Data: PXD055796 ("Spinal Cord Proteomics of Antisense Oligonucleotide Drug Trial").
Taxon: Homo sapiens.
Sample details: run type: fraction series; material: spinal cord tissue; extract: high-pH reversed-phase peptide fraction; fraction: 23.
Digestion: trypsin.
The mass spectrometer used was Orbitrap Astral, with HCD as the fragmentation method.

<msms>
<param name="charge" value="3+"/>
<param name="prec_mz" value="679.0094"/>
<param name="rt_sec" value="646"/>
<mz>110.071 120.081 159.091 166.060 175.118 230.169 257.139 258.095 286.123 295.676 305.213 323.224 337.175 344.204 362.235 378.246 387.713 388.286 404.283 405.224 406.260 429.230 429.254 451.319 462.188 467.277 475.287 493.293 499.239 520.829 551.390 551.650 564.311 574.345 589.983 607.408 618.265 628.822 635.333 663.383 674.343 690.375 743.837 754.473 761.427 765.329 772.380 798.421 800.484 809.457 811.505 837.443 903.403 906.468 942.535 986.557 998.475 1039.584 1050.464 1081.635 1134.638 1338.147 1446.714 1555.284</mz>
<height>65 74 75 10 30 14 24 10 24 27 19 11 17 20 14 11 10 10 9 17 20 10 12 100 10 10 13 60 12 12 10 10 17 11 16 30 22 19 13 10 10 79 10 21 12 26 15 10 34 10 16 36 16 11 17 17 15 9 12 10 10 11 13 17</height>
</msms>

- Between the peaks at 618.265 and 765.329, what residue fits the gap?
  Delta = 147.064; match: phenylalanine (F) (residue mass 147.068).

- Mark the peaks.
  H immonium 110.071, F immonium 120.081, W immonium 159.091, y1 175.118, tag ion 305.213, b1 406.260, b2 493.293, y5 618.265, y6 765.329, b5 800.484, b6 986.557

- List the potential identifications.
  [+304.2071]-TSPPLWFHFPC[+57.0215]ADR
Match probability: 99%